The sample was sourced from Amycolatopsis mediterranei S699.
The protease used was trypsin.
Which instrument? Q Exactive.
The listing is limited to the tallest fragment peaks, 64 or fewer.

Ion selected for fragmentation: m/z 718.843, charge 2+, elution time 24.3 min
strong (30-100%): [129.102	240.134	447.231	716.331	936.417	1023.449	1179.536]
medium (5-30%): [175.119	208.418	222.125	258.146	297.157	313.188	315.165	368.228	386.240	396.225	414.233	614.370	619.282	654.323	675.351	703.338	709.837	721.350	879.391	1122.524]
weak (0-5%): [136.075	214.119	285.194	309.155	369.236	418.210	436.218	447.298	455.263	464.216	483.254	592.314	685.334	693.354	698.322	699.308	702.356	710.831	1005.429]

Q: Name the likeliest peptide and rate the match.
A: EKGVSGYPGDGTNR (0.99)

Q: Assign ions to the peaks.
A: [(716.331, "y7"), (1023.449, "y10"), (240.134, "b2-H2O"), (447.231, "y4"), (1179.536, "y12"), (936.417, "y9"), (709.837, "p-H2O++"), (315.165, "b3"), (386.240, "a4"), (879.391, "y8"), (258.146, "b2"), (703.338, "b7-H2O"), (396.225, "b4-H2O"), (654.323, "y13++"), (297.157, "b3-H2O"), (414.233, "b4"), (1122.524, "y11"), (721.350, "b7"), (619.282, "y6"), (175.119, "y1"), (483.254, "b5-H2O"), (699.308, "y7-NH3"), (693.354, "a7"), (698.322, "y7-H2O"), (136.075, "immonium Y"), (1005.429, "y10-H2O"), (285.194, "int KGV")]

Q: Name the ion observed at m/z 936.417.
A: m/z 936.417 is y9: the last 9 residues (GYPGDGTNR), charge 1+.

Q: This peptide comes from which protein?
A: Oxidoreductase (RAM_04735, A0A9R0NRR9), residues 179 to 192.

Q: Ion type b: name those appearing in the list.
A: b2, b3, b4 and b7.

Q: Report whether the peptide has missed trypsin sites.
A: 1; cleavage was missed after K2.